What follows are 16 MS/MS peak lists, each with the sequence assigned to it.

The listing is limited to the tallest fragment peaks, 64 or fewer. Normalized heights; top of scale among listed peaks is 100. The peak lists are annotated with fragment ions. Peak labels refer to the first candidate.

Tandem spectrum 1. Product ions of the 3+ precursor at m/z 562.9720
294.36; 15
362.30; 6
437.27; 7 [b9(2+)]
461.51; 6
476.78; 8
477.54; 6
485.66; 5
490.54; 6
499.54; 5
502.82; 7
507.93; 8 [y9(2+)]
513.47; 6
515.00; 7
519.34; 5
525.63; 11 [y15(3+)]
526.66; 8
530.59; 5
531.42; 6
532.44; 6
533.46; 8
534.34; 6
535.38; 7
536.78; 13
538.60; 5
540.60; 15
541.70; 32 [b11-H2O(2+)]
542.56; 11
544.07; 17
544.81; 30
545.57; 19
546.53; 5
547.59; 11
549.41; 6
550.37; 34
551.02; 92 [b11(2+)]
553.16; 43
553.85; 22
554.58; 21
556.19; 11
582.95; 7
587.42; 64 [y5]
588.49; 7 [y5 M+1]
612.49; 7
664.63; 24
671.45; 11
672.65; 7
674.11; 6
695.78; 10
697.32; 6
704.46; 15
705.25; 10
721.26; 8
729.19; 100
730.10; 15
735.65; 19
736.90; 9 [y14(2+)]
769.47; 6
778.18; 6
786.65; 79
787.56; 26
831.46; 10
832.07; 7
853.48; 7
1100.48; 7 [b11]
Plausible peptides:
* ITKADGSAENLPTLTR (fairly confident, 90%)
Modified residues: none; Monoisotopic mass: 1685.8948 Da; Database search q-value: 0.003; Stretches of unproven order: K3-S7, A8-E9, N10-L11, P12-R16

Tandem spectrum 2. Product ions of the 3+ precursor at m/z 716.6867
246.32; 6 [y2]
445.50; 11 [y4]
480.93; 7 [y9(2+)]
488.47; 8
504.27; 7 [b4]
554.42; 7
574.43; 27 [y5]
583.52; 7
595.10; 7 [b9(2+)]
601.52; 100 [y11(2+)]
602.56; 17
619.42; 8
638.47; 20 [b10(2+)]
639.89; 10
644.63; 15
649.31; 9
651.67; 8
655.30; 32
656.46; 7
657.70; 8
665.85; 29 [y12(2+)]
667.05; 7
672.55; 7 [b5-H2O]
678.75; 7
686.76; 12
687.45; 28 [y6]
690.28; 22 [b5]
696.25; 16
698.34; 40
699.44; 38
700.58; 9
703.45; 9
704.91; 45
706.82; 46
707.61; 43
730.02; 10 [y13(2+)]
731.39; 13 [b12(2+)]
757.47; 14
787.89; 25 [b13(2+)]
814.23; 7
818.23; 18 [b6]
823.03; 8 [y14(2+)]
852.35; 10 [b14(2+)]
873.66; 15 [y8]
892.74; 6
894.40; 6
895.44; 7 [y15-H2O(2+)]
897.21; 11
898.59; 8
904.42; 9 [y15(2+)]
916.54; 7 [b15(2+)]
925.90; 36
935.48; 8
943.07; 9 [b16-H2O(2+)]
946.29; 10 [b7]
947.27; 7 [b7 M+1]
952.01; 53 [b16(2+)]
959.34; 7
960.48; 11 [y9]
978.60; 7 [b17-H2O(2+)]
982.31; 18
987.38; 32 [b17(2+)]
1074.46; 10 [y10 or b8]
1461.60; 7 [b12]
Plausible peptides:
* IVQYWQQQNSGELEQAAR (confident, 99%)
Modified residues: none; Monoisotopic mass: 2147.0396 Da; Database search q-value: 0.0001; Stretches of unproven order: I1-Q3, Q8-N9, G11-E12

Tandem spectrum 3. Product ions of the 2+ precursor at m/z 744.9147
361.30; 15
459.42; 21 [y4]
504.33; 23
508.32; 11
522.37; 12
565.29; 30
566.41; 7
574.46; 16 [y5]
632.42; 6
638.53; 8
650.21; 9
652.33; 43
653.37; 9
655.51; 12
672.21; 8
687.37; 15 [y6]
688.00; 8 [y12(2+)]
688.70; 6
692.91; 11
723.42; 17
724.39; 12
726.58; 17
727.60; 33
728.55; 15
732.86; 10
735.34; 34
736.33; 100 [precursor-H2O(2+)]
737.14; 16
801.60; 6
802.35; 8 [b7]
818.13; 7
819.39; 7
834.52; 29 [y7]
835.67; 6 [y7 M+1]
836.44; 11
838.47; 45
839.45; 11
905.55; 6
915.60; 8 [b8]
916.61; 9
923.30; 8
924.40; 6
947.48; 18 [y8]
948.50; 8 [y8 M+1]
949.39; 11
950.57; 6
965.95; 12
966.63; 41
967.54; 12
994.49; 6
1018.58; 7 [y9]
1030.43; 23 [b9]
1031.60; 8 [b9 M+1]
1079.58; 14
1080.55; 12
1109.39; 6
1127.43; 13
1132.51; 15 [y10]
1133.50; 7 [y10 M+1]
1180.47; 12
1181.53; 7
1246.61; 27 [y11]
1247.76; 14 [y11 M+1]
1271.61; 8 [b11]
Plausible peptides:
* NKNNALFLDLQAK (confident, 99%)
Modified residues: none; Monoisotopic mass: 1487.8096 Da; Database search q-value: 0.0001; Stretches of unproven order: L10-Q11, A12-K13

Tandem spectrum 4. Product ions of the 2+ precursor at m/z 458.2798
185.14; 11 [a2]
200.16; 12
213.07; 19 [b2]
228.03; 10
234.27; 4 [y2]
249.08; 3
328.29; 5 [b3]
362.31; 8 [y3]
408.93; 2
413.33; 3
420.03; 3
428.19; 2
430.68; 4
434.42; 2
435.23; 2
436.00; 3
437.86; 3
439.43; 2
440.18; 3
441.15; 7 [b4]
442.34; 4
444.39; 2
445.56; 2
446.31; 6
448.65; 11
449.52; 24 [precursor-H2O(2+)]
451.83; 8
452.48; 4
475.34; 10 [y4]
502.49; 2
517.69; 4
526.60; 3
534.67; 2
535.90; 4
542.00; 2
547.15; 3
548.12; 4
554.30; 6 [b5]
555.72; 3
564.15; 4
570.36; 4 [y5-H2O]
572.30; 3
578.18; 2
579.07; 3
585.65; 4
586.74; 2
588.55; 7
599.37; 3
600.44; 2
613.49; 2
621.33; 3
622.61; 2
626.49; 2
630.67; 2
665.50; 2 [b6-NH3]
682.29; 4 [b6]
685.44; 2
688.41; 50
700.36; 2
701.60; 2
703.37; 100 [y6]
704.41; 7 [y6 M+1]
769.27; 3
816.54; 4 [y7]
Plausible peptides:
* VLDLLQSK (confident, 99%)
Modified residues: none; Monoisotopic mass: 914.5437 Da; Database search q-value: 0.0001; Stretches of unproven order: S7-K8

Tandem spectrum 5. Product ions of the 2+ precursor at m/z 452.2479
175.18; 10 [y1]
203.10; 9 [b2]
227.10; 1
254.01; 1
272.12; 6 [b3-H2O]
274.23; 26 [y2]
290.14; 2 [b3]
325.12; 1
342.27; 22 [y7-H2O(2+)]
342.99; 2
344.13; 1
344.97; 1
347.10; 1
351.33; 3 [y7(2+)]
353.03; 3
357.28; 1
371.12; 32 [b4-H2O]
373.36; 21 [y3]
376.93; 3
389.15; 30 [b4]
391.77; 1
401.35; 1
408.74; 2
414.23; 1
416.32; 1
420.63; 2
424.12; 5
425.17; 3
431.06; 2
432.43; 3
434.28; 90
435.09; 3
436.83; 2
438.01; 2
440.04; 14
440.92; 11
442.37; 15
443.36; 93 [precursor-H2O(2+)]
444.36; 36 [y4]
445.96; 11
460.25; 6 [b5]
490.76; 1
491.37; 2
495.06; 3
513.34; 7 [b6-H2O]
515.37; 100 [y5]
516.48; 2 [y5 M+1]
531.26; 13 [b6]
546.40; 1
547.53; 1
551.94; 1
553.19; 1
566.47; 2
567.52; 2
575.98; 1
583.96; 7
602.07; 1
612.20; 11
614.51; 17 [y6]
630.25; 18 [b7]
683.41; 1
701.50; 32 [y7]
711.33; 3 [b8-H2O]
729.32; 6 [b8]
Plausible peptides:
* DSSVAAVVR (confident, 99%)
Modified residues: none; Monoisotopic mass: 902.4821 Da; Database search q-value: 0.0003; Stretches of unproven order: D1-S2

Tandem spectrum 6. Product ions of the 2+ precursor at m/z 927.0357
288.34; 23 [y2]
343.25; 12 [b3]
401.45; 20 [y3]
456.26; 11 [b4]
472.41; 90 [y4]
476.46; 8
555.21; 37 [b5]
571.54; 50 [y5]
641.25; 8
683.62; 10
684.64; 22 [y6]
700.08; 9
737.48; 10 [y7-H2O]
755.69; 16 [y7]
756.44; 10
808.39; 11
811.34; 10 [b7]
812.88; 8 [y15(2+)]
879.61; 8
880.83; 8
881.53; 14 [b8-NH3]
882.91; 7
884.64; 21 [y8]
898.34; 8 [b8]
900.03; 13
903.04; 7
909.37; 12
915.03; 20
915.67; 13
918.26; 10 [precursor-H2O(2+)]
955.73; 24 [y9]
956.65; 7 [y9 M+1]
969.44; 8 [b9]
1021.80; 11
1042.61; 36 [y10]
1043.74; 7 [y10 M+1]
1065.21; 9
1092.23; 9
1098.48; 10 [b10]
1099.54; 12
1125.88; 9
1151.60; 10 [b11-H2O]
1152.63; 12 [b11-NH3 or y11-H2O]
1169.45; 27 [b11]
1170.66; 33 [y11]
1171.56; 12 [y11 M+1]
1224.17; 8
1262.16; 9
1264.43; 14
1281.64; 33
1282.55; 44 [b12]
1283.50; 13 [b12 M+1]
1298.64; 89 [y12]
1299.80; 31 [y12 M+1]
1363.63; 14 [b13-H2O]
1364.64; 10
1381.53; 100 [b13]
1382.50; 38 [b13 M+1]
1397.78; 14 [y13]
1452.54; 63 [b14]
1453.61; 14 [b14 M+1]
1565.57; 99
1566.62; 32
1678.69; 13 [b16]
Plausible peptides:
* DLNLVQQSAEALVAILR (fairly confident, 90%)
Modified residues: none; Monoisotopic mass: 1852.0418 Da; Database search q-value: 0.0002; Stretches of unproven order: D1-L2

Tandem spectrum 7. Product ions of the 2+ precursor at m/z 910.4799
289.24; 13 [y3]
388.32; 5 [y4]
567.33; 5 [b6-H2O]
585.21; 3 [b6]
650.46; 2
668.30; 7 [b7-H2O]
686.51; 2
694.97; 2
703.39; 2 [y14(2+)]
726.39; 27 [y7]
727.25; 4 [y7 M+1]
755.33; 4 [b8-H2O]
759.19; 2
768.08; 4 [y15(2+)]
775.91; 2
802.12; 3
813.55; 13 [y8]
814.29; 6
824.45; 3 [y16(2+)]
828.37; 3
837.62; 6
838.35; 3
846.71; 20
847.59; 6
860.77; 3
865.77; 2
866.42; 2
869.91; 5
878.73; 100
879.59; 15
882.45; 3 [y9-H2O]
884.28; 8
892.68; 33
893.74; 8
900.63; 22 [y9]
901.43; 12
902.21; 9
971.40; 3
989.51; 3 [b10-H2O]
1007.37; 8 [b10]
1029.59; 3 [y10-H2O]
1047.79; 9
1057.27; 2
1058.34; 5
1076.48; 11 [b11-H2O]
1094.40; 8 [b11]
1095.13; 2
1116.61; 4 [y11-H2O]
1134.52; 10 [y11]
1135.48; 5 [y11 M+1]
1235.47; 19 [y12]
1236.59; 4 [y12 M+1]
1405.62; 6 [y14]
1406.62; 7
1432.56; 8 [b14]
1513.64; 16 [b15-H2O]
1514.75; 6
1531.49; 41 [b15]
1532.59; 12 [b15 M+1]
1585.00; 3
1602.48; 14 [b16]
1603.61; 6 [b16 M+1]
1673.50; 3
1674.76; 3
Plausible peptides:
* ATIEGLTSM[Oxidation]SSPQLVAAK (confident, 99%)
Modified residues: oxidation on M9; Monoisotopic mass: 1818.9397 Da; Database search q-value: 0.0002; Stretches of unproven order: A1-T2, G5-L6, S8-M9, P12-L14, A17-K18

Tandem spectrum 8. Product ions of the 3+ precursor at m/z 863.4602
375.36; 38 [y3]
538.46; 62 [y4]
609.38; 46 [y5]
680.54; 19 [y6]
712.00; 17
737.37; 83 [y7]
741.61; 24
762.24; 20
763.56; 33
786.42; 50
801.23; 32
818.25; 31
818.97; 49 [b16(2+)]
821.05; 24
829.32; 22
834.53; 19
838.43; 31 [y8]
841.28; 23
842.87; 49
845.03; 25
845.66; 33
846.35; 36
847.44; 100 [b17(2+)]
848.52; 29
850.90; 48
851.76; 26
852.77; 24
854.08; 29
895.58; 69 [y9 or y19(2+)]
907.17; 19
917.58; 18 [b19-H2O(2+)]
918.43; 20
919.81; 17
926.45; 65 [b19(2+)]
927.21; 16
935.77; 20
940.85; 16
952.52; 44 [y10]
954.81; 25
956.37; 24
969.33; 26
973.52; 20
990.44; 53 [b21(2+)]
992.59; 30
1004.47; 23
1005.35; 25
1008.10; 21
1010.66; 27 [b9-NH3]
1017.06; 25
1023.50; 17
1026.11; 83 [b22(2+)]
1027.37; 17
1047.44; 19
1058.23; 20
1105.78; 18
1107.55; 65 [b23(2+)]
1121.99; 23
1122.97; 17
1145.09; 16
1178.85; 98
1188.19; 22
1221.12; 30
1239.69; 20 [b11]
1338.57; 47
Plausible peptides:
* TIIEDNIDILVVGAGLGGTGAAYEAR (fairly confident, 90%)
Modified residues: none; Monoisotopic mass: 2587.3493 Da; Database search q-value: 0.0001; Stretches of unproven order: T1-V11, V12-L16, E24-R26

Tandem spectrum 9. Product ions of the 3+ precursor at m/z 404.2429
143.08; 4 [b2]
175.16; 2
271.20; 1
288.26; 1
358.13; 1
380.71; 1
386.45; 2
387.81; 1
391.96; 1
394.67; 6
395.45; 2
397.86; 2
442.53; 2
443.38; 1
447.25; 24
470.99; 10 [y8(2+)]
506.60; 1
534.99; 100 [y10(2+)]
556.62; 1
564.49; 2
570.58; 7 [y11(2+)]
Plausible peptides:
* AAGAPIEVNIKK (fairly confident, 90%)
Modified residues: none; Monoisotopic mass: 1209.7081 Da; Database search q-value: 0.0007; Stretches of unproven order: G3-A4, P5-K12

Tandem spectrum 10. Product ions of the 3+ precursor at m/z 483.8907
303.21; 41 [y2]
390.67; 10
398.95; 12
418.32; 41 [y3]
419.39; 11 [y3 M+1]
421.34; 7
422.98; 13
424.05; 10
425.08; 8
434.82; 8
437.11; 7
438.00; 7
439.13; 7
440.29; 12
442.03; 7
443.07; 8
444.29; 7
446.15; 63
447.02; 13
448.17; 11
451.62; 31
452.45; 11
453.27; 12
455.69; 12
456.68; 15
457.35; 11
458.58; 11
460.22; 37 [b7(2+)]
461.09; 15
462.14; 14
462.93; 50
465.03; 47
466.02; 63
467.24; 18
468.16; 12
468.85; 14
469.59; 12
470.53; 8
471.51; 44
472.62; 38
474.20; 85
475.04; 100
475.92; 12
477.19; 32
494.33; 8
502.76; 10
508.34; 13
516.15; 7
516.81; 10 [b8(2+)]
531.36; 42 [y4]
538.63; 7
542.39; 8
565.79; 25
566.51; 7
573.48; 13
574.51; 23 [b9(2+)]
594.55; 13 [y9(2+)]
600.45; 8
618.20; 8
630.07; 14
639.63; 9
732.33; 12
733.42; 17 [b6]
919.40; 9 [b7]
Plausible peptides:
* M[Oxidation]DNNKNWIDQR (fairly confident, 95%)
Modified residues: oxidation on M1; Monoisotopic mass: 1448.6467 Da; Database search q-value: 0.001; Stretches of unproven order: M1-D2, N3-N6, Q10-R11

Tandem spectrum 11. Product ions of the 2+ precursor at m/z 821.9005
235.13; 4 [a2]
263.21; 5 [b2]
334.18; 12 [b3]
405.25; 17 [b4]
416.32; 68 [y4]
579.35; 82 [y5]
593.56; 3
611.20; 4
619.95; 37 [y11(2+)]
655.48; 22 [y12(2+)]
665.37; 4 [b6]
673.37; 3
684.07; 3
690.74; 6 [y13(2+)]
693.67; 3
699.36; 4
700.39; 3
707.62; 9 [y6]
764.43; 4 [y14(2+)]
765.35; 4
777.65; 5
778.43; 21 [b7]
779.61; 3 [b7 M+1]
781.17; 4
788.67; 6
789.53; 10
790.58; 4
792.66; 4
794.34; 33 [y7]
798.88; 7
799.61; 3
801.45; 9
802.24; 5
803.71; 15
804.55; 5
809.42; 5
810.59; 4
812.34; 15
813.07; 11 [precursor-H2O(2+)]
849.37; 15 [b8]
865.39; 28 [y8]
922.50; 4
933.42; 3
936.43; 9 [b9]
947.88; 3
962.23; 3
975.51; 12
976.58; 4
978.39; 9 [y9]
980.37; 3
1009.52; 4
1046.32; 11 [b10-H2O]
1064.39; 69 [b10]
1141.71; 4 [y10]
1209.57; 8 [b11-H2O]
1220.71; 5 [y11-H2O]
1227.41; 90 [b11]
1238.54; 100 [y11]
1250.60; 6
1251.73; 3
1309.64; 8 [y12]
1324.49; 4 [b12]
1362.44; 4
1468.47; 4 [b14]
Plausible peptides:
* DFAAPYIASQYPGSR (confident, 99%)
Modified residues: none; Monoisotopic mass: 1641.7787 Da; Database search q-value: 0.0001; Stretches of unproven order: G13-S14

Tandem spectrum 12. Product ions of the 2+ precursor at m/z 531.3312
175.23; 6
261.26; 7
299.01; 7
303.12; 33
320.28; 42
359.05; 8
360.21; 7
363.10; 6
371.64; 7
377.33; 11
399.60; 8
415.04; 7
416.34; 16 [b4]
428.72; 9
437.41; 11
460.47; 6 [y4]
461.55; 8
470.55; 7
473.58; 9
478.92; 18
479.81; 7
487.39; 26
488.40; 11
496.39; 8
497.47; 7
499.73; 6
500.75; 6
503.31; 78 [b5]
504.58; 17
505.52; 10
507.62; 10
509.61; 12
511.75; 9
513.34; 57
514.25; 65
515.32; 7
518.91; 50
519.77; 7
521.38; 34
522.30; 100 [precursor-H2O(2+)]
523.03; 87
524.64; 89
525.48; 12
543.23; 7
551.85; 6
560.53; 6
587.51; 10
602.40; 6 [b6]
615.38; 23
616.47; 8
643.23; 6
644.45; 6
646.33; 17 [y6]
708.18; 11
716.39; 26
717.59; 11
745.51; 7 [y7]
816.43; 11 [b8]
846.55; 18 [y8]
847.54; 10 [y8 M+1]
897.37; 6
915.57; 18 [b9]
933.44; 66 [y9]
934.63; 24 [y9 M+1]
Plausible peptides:
* KSTVSVTLVK (confident, 99%)
Modified residues: none; Monoisotopic mass: 1060.6492 Da; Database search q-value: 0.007; Stretches of unproven order: T7-L8

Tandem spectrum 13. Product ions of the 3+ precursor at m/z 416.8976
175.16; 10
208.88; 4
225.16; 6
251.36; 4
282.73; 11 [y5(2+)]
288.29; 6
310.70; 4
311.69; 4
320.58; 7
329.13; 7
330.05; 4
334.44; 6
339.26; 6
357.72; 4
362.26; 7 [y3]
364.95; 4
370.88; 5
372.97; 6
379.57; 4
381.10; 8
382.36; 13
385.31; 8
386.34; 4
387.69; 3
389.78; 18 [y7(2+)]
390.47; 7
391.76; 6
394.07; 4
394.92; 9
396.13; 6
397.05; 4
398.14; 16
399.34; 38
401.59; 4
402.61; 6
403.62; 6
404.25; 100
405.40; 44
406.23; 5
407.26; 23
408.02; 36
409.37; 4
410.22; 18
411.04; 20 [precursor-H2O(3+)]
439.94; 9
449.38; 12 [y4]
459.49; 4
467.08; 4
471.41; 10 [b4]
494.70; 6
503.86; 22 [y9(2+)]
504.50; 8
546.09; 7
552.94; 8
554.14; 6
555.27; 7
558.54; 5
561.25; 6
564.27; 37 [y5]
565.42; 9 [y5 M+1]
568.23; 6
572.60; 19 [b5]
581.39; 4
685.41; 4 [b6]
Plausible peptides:
* NKLDTLDSSKK (confident, 99%)
Modified residues: none; Monoisotopic mass: 1247.6721 Da; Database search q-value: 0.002; Stretches of unproven order: N1-K2, L3-D4, S9-K11

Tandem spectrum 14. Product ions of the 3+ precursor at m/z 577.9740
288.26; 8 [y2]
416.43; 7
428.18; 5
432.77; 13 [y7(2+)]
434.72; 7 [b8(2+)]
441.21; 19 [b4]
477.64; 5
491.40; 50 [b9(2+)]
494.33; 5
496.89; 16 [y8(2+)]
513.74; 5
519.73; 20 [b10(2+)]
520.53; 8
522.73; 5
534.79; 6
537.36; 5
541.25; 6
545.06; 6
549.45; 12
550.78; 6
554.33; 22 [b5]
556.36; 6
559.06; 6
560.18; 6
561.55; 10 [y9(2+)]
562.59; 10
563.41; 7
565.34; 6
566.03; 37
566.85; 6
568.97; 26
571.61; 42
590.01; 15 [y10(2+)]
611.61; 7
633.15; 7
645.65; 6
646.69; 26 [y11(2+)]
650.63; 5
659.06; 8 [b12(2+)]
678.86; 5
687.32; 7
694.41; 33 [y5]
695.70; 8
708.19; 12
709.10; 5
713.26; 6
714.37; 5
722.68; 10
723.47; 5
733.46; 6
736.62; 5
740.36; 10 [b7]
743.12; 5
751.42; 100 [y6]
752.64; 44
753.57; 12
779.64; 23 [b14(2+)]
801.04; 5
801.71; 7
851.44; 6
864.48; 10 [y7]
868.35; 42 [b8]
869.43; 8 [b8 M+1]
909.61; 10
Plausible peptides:
* NLNVLGEQLGDYQLR (confident, 99%)
Modified residues: none; Monoisotopic mass: 1730.8951 Da; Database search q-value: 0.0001; Stretches of unproven order: N1-V4, D11-Y12

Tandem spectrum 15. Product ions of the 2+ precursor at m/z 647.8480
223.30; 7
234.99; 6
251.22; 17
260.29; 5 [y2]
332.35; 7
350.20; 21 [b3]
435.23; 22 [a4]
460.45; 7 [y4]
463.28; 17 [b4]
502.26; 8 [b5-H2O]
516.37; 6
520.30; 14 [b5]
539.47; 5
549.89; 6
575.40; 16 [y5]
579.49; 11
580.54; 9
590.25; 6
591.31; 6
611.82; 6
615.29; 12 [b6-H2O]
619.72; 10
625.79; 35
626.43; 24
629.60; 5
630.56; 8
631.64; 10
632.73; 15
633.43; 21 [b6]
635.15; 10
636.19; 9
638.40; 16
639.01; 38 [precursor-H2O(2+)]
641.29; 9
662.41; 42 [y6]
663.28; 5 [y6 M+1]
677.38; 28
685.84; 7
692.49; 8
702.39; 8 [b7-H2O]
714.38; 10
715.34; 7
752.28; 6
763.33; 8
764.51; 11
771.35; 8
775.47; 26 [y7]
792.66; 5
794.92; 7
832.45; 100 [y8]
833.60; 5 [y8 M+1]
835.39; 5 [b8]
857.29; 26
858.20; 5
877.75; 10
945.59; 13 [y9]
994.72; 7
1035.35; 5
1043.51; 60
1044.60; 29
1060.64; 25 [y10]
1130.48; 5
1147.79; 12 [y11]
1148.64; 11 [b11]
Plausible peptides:
* FSDLGLSDSILK (confident, 99%)
Modified residues: none; Monoisotopic mass: 1293.6816 Da; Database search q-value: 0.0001; Stretches of unproven order: S9-I10

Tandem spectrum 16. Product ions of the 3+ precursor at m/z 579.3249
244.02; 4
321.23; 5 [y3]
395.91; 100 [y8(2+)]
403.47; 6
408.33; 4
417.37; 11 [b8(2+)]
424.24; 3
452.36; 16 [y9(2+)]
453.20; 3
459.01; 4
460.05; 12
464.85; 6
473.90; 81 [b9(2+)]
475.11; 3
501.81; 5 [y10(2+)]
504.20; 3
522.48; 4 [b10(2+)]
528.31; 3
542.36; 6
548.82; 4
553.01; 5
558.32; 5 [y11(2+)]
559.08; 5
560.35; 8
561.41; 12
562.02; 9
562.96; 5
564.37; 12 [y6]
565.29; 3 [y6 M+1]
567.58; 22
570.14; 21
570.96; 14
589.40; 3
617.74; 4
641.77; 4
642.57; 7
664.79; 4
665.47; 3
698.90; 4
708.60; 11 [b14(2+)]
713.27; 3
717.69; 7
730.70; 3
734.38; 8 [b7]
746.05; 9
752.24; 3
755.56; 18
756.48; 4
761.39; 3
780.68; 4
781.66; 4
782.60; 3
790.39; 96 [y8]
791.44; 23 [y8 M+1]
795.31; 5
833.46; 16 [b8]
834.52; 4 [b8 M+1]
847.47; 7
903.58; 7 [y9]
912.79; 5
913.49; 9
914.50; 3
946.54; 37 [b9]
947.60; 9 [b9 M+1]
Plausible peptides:
* APHITTIVLPEGVSSSK (confident, 99%)
Modified residues: none; Monoisotopic mass: 1734.9516 Da; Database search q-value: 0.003; Stretches of unproven order: A1-T6, G12-S14, S15-K17

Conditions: The study covers Bathymodiolus thermophilus and Bathymodiolus azoricus. The peptides come from proteins digested with trypsin. Fragment tolerance: 0.5 m/z.